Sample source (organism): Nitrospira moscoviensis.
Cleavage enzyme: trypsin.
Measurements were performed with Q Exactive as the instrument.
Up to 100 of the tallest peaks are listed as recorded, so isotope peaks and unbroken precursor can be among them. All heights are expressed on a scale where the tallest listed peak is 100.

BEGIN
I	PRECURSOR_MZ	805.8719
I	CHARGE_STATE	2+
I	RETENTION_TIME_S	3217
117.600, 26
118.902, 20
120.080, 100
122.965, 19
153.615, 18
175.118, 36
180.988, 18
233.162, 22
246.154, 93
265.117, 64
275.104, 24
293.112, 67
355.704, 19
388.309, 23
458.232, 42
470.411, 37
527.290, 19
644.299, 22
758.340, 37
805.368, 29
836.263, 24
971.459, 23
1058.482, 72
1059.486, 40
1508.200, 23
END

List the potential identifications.
EYFISNVNGEPDAR
Estimated probability: 99%
Could also be: none

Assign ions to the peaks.
120.080  F immonium
175.118  y_1
246.154  y_2
265.117  a_2
275.104  b_2-H2O
293.112  b_2
458.232  y_4
644.299  y_6
758.340  y_7
971.459  y_9
1058.482  y_10
1059.486  y_10 isotope

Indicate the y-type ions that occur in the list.
y1, y2, y4, y6, y7, y9 and y10.

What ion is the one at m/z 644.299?
m/z 644.299 represents y_6, namely the last 6 residues (GEPDAR), charge 1+.

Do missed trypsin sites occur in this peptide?
It has none.